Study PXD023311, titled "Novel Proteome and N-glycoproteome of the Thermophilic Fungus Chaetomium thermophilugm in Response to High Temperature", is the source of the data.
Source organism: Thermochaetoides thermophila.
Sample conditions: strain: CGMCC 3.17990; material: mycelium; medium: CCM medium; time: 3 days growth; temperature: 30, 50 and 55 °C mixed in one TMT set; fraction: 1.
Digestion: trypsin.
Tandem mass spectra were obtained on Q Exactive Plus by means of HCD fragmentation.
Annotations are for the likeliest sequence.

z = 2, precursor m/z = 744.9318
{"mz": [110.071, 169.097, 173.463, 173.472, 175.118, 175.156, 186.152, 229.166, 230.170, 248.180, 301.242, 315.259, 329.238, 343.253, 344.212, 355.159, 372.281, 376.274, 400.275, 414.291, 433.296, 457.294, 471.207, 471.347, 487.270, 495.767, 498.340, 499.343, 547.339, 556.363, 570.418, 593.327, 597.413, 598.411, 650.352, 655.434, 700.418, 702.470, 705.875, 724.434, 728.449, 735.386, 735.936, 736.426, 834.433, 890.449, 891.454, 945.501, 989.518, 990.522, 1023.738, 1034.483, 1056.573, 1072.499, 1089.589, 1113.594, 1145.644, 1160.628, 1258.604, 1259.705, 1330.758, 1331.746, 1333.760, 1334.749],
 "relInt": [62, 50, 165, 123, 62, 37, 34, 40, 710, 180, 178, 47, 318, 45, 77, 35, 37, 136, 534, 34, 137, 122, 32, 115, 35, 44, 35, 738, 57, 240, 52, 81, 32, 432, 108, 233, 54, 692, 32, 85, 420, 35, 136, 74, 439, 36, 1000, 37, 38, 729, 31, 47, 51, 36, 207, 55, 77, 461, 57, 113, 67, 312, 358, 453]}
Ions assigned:
ion	m/z
tag ion	230.17
a1	301.24
b1	329.24
a2	372.28
y1	376.27
b2	400.28
y2	433.30
a3	471.35
y8++	495.77
b3	499.34
a4	570.42
y3	593.33
b4	598.41
y4	650.35
b5	655.43
precursor-NH3++	736.43
y6	834.43
y7	891.45
y8	990.52
b9	1056.57
y9	1089.59
b10	1113.59
y10	1160.63
Candidate: (tmt)-VAVVGPSGC(cam)GK(tmt)
Estimated confidence: near certain
Elemental formula: C59[13C]8H115N15[15N]2O18S; Calculated monoisotopic mass: 1487.8536 Da; Intensity explained: 60%; Bond coverage: 9 of 10; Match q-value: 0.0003; Protein: Iron-sulfur clusters transporter ATM1, mitochondrial (CTHT_0050000, G0SBE6); Position in protein: 470-480; Species: Chaetomium thermophilum; Order not shown by the fragments: P6-S7